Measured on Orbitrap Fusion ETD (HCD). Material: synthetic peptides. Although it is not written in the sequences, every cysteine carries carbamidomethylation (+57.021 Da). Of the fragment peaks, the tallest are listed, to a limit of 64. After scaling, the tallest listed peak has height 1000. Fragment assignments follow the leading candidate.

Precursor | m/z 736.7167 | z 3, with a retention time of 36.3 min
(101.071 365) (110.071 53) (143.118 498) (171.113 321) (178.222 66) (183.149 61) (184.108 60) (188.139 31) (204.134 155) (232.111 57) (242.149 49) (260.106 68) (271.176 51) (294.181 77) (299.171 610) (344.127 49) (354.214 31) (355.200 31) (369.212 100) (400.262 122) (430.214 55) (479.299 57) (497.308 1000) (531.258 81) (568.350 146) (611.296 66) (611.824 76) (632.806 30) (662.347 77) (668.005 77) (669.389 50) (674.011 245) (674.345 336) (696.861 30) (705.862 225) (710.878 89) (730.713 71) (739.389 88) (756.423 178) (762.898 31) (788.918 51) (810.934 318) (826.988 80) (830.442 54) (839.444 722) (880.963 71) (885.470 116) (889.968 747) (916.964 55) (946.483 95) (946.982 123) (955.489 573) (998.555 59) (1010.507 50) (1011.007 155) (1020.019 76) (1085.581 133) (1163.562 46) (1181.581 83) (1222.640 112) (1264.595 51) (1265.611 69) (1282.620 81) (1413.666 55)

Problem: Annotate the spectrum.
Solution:
m/z 204.134: y2
m/z 400.262: y4
m/z 497.308: y5
m/z 568.350: y6
m/z 669.389: y7
m/z 756.423: y8
m/z 998.555: y10
m/z 1085.581: y11
m/z 1222.640: y12
m/z 611.824: y12^2
m/z 705.862: y14^2
m/z 810.934: y16^2
m/z 839.444: y17^2
m/z 889.968: y18^2
m/z 955.489: y19^2
m/z 171.113: b2
m/z 299.171: b3
m/z 430.214: b4
m/z 531.258: b5
m/z 662.347: b13^2
m/z 739.389: y8-NH3
m/z 696.861: y14-H2O^2
m/z 830.442: y17-H2O^2
m/z 880.963: y18-H2O^2
m/z 946.483: y19-H2O^2
m/z 946.982: y19-NH3^2
m/z 1010.507: y20-H2O^2
m/z 1011.007: y20-NH3^2
m/z 143.118: a2
m/z 271.176: a3
m/z 730.713: precursor-H2O^3
m/z 232.111: int QM-CO
m/z 242.149: int LQ
m/z 260.106: int QM
m/z 294.181: int PPV
m/z 355.200: int GPIS
m/z 369.212: int TGPI
m/z 101.071: imm Q
m/z 110.071: imm H

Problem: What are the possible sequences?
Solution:
#1 GLQMTGPISTHSLESTAPPVGK: 0.99